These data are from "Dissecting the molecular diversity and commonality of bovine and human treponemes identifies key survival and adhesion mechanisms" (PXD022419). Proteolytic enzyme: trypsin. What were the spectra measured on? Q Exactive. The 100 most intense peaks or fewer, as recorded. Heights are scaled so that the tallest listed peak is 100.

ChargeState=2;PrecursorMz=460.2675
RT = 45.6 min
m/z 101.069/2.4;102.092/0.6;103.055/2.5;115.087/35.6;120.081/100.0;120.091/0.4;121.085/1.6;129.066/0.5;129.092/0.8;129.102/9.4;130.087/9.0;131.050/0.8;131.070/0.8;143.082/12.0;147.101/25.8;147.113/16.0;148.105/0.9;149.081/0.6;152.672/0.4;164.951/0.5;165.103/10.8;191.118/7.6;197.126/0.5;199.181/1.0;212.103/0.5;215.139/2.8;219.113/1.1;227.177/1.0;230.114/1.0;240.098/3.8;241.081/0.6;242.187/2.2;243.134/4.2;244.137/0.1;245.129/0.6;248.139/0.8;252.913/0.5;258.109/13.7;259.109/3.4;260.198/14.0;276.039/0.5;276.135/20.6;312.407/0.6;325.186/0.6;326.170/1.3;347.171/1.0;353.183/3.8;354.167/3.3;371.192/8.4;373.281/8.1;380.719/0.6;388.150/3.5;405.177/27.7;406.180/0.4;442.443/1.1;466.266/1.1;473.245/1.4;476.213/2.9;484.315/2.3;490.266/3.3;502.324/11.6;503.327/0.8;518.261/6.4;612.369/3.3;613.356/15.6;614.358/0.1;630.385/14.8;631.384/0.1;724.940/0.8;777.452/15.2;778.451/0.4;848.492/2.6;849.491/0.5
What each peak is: {"120.08": "immonium F", "115.09": "a2", "405.18": "internal-FQE", "276.14": "internal-FQ", "147.11": "y1", "613.36": "y5-NH3", "777.45": "y6", "630.39": "y5", "260.20": "y2", "258.11": "internal-QE", "143.08": "b2", "502.32": "y4", "129.10": "y1-H2O", "130.09": "y1-NH3", "371.19": "internal-QEI", "373.28": "y3", "191.12": "internal-AF-CO", "518.26": "internal-FQEI", "243.13": "internal-EI", "240.10": "internal-QE-H2O", "353.18": "internal-QEI-H2O", "259.11": "internal-QE isotope", "612.37": "y5-H2O", "476.21": "internal-AFQE", "215.14": "internal-EI-CO", "848.49": "y7", "484.32": "y4-H2O", "242.19": "y2-H2O", "121.09": "immonium F isotope", "219.11": "internal-AF", "230.11": "internal-QE-CO", "347.17": "internal-AFQ", "199.18": "internal-IL-CO", "227.18": "internal-IL", "248.14": "internal-FQ-CO", "503.33": "y4 isotope", "380.72": "y6-NH3²⁺", "849.49": "y7 isotope", "778.45": "y6 isotope", "406.18": "internal-FQE isotope", "631.38": "y5 isotope", "244.14": "internal-EI isotope", "614.36": "y5-NH3 isotope"}
Assignment: AAFQEILK
Match probability: 0.99
Mods: none
Chemical formula: C43H70N10O12
Monoisotopic mass: 918.5175 Da
Precursor mass error: +3.2 ppm
Share of listed intensity explained: 85%
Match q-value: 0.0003
Source protein: Phosphate/phosphite/phosphonate ABC transporter, periplasmic binding protein (HMPREF9195_00024, A0AA87TFY4)